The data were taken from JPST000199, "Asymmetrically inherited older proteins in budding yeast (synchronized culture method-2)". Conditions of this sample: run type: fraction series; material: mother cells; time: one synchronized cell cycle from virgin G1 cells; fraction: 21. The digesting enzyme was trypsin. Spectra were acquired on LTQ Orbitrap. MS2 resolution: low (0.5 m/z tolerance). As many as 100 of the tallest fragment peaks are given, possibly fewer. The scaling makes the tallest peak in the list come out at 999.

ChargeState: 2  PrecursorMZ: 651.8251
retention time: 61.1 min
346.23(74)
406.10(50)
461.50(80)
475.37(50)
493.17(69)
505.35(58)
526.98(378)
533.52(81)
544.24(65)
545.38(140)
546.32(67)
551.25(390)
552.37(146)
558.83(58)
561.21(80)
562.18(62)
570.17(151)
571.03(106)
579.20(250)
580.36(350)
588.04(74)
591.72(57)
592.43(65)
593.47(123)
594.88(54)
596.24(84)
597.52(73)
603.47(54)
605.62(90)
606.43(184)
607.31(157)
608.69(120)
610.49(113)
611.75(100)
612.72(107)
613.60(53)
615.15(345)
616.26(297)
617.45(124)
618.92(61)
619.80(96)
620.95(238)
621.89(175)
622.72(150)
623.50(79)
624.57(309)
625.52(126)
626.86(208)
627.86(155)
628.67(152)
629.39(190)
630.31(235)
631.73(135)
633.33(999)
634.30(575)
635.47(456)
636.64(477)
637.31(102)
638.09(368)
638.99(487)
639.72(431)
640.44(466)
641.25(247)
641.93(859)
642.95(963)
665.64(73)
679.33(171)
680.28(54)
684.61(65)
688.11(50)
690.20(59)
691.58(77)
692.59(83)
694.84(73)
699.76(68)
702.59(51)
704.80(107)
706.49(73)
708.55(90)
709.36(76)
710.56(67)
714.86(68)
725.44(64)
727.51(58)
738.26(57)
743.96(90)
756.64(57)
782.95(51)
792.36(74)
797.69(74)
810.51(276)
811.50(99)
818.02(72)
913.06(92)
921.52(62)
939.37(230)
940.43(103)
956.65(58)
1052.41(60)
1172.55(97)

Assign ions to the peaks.
y5 = 551.25, y6 +K = 679.33, y7 +M = 810.51, y8 +E = 939.37, y9^2 +I = 526.98, b4 = 493.17, y7-H2O = 792.36, y8-H2O = 921.52, b3-H2O = 346.23, b4-H2O = 475.37, b5-H2O = 606.43, parent-H2O^2 = 642.95, y5 M+1 = 552.37, y6 M+1 = 680.28, y7 M+1 = 811.50, y8 M+1 = 940.43

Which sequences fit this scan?
  YSIEMKPYSGK: very high

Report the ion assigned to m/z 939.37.
m/z 939.37, ion y8, the last 8 residues (EMKPYSGK), charge 1+.

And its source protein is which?
Proteasome component ECM29 (ECM29, P38737), residues 1416 to 1426.

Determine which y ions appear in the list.
y5, y6, y7, y8 and y9.